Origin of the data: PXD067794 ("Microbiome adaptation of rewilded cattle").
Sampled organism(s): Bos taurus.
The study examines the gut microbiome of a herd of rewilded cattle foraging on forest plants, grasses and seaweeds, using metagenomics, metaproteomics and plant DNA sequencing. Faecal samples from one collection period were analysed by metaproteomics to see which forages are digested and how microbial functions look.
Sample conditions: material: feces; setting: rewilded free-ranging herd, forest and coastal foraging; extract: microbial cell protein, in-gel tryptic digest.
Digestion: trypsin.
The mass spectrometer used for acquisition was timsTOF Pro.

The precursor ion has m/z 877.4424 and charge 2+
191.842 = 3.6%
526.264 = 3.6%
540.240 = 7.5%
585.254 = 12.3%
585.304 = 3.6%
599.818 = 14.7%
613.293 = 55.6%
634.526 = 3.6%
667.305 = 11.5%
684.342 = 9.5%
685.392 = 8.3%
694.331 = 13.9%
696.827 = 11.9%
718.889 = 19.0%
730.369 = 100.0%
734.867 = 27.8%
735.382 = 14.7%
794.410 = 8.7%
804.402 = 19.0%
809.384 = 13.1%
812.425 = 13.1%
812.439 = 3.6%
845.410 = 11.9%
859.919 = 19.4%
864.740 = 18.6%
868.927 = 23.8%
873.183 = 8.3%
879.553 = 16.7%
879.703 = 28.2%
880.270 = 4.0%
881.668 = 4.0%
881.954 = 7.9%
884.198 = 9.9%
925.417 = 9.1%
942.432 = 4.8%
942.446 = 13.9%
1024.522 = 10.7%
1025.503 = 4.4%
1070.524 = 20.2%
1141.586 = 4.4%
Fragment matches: {"730.369": "y6", "845.410": "y7 +D", "942.446": "y8 +P", "1141.586": "y10 +AK", "734.867": "y14(2+)", "613.293": "b7", "684.342": "b8 +A", "812.425": "b9 +K", "1024.522": "b11 +PD", "925.417": "y8-17", "667.305": "b8-17", "794.410": "b9-18", "868.927": "precursor-17(2+)"}
Candidate sequences: {"GVEGGNVAKPDPEVTER": 0.80, "none of these": 0.20}